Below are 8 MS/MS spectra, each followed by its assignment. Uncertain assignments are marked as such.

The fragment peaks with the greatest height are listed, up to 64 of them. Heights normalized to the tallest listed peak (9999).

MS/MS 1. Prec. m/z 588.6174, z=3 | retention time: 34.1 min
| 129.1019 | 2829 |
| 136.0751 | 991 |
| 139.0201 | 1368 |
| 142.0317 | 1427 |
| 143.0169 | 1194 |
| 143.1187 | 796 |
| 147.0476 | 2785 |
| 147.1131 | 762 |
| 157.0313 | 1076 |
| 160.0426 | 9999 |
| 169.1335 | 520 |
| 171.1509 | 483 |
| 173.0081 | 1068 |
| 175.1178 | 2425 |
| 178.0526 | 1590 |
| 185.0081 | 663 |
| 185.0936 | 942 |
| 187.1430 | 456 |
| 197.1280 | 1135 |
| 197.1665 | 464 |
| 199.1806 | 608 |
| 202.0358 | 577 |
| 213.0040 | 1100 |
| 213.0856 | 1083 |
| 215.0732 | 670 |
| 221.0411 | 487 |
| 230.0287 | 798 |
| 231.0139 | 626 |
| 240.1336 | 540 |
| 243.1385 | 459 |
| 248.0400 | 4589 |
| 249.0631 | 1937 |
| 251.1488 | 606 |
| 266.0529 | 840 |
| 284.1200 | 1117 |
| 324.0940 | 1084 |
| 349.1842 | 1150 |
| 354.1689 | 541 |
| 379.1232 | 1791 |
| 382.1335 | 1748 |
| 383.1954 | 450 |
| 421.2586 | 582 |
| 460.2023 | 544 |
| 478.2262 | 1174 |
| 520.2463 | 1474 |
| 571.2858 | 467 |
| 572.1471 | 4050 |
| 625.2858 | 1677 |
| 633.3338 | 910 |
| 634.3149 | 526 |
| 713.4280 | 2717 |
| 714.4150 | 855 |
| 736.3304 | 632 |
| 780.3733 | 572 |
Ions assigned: 175.12 y1, 349.18 y3, 478.23 y4, 625.29 y5, 213.09 b2, 284.12 b3, 383.20 b4, 520.25 b5, 633.33 b6, 736.33 y6-17, 185.09 a2
ID: [Delta:H(2)C(2)]-ADAVHLFSGSQFESSR
Confidence: fairly high

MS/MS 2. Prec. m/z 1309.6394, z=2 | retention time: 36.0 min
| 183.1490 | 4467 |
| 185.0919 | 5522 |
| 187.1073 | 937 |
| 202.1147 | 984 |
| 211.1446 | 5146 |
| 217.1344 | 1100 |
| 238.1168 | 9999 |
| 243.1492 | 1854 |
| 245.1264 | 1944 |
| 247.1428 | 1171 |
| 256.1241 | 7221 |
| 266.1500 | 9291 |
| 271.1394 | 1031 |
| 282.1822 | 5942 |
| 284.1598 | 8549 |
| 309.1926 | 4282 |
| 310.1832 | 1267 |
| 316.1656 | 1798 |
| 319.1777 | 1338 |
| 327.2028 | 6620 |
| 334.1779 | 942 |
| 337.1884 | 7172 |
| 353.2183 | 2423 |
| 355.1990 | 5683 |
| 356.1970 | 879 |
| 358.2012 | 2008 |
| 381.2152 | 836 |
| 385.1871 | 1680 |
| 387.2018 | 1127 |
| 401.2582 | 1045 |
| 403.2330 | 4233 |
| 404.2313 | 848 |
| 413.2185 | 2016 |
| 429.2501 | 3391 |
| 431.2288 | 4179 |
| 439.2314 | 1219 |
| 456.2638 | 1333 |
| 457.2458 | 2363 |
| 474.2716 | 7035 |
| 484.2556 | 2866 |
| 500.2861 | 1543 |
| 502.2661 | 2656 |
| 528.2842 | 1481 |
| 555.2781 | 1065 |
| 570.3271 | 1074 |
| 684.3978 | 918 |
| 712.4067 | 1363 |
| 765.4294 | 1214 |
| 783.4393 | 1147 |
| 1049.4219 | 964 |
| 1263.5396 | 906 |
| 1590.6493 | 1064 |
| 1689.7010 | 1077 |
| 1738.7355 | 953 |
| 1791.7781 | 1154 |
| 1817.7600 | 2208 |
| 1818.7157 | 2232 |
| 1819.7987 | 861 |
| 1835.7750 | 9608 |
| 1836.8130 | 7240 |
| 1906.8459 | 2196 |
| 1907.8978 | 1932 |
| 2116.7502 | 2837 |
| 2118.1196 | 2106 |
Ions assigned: 404.23 y4, 1819.80 y14, 387.20 y4-17, 211.14 b2-17
ID: VKPASAENPWLTEYM[Oxidation]RC[Carbamidomethyl]YSARA selected as M+2
Confidence: low
Alternative assignments: VKPASAENPW[Oxidation]LTEYMRC[Carbamidomethyl]YSARA selected as M+2 - very low; FVYRINRSPMC[Carbamidomethyl]EYMINFIHK - very low

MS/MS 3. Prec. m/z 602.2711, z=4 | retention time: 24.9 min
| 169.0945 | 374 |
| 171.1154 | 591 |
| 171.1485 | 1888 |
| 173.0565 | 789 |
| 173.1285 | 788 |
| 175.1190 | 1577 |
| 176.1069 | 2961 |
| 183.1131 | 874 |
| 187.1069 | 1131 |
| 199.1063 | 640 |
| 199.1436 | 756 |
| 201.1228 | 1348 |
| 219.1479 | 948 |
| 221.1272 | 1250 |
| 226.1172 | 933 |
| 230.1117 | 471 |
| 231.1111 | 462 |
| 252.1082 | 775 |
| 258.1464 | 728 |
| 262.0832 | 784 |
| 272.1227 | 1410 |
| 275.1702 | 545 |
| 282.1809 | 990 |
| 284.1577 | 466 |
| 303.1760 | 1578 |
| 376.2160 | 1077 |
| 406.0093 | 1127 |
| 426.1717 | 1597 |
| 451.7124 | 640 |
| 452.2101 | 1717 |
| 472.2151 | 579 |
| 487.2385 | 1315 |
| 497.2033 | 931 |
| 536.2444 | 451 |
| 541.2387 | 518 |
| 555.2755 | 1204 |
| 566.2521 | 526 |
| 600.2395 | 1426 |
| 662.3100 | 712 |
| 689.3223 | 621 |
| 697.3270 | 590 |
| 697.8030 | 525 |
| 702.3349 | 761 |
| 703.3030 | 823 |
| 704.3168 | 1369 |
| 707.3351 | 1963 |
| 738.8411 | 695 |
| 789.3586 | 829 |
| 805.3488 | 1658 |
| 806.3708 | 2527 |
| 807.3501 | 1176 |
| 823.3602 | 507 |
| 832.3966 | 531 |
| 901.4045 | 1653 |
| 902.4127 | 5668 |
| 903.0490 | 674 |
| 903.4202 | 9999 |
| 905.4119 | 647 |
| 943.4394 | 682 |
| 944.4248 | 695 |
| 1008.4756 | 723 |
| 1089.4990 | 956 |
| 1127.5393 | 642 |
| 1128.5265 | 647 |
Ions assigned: 275.17 y2, 376.22 y3, 806.37 y6, 943.44 y7, 472.22 y7^2+, 1127.54 y9, 697.33 y11^2+, 173.06 b2, 272.12 b3, 258.15 y2-17, 789.36 y6-17, 555.28 y9-18^2+
ID: GDVFTC[Carbamidomethyl]SVM[Oxidation]HEALHNH[Oxidation]YTQK
Confidence: very low

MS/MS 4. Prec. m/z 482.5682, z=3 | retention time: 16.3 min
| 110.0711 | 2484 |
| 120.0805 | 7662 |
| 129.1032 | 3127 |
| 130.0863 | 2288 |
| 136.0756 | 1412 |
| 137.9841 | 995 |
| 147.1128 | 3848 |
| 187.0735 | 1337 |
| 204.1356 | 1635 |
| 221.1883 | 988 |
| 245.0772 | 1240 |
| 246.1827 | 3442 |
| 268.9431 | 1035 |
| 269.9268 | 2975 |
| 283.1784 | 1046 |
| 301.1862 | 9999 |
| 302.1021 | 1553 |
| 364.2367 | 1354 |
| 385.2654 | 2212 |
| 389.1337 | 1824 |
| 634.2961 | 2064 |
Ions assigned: 147.11 y1, 204.14 y2, 301.19 y3, 283.18 b3, 129.10 y1-18, 130.09 y1-17
ID: KGPPLDGTM[Oxidation]C[Carbamidomethyl]APGK selected as M+1
Confidence: low

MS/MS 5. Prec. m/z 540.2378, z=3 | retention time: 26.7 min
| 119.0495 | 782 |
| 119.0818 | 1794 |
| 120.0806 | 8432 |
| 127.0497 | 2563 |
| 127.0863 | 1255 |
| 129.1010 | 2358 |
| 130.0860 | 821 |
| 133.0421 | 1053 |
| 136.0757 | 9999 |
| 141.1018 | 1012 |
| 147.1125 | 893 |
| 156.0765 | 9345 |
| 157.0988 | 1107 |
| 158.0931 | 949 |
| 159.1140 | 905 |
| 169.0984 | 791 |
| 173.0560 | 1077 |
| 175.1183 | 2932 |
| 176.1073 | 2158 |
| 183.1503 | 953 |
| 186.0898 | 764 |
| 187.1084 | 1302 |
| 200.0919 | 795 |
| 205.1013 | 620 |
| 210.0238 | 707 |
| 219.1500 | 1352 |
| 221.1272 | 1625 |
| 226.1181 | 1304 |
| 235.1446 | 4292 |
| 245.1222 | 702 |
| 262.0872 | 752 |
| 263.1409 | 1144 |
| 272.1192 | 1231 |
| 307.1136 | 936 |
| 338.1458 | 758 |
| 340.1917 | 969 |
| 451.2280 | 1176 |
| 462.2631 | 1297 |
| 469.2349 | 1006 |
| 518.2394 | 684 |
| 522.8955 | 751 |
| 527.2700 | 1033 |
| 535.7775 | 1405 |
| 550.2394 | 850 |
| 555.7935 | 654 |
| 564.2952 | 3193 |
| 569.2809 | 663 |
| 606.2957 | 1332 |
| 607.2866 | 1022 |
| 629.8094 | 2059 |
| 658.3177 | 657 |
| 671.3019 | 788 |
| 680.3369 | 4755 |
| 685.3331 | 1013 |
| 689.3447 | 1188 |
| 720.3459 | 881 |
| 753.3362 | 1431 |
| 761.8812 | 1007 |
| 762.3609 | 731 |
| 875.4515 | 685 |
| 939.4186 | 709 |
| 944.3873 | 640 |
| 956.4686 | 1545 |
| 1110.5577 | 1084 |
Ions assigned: 156.08 y1, 340.19 y3, 469.23 y4, 606.30 y5, 753.34 y6, 939.42 y8, 550.24 y9^2+, 173.06 b2, 272.12 b3, 451.23 y4-18, 226.12 y4-18^2+, 338.15 int. HEA, 120.08 imm. F, 133.04 imm. C(cam)
ID: GDVFTC[Carbamidomethyl]SVM[Oxidation]HEALH
Confidence: high

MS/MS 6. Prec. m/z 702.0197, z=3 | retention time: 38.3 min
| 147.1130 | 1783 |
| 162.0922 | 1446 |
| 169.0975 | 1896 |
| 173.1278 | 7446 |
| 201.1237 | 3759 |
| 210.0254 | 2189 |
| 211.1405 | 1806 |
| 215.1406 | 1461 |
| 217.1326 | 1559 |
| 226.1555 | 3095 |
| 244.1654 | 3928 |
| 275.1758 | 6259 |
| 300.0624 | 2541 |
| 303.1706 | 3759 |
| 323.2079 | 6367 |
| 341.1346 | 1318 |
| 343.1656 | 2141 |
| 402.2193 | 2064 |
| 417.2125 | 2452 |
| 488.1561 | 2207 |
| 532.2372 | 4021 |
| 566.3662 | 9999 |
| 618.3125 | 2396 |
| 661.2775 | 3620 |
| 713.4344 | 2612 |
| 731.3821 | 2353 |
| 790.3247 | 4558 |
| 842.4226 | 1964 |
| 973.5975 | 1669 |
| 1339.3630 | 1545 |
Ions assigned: 147.11 y1, 618.31 y5, 731.38 y6, 303.17 b2, 417.21 b3, 532.24 b4, 661.28 b5, 790.32 b6, 842.42 y7-17, 162.09 a1, 275.18 a2
ID: [Delta:H(2)C(2)]-YLNDEELITQQLNDLEK
Confidence: fairly high

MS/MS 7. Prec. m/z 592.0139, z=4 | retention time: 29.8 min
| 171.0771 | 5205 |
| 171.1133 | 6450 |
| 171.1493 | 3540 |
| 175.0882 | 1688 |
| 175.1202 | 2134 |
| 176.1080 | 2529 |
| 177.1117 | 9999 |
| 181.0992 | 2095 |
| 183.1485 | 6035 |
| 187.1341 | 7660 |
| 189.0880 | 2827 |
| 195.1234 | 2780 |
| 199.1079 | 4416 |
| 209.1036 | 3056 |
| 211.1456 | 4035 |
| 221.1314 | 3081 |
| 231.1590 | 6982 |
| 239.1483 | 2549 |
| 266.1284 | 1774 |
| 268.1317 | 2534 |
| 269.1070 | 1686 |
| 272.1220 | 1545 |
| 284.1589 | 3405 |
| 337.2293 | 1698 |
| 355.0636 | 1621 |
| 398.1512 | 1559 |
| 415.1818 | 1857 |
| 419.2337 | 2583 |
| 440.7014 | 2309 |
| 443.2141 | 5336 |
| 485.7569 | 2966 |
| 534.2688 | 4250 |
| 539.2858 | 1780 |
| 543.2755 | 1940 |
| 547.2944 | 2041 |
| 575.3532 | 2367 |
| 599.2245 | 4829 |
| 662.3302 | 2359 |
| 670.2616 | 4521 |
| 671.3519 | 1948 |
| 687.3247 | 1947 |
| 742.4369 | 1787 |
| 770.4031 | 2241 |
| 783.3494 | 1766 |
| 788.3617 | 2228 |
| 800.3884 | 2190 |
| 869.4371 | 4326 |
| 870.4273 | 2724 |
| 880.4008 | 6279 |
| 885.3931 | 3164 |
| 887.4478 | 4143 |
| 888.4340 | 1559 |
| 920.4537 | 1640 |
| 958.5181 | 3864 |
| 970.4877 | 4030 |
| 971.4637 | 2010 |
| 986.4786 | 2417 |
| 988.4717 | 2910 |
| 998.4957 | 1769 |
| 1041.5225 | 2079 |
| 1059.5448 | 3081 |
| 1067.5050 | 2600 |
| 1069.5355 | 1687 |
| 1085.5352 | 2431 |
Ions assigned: nothing assigned
ID: not identified

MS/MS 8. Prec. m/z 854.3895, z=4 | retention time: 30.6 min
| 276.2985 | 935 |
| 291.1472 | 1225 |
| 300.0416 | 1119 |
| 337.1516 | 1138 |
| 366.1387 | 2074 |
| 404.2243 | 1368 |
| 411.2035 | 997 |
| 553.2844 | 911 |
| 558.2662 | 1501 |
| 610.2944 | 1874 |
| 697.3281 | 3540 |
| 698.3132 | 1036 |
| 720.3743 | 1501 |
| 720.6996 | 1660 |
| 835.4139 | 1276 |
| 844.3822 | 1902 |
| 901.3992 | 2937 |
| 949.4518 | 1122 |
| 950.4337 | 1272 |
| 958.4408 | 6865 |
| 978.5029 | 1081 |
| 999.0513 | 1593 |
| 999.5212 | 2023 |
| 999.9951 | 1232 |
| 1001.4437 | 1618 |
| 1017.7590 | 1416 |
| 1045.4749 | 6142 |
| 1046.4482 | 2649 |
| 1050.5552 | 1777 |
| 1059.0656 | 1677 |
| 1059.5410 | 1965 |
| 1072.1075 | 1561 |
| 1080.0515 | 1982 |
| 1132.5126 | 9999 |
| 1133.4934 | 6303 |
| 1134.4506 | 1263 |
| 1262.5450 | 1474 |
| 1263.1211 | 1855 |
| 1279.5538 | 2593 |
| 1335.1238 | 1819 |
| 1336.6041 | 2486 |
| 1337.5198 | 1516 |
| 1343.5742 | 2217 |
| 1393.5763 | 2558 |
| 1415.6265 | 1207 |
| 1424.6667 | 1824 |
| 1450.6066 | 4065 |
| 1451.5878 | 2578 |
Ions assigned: nothing assigned
ID: unassigned

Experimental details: The sample material stems from Mus musculus. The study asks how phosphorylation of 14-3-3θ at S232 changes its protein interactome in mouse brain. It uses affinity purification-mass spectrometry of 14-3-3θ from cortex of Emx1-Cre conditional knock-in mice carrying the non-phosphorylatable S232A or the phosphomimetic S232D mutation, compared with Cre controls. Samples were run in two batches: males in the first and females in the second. Protease: trypsin. Acquisition: HCD on LTQ Orbitrap Velos.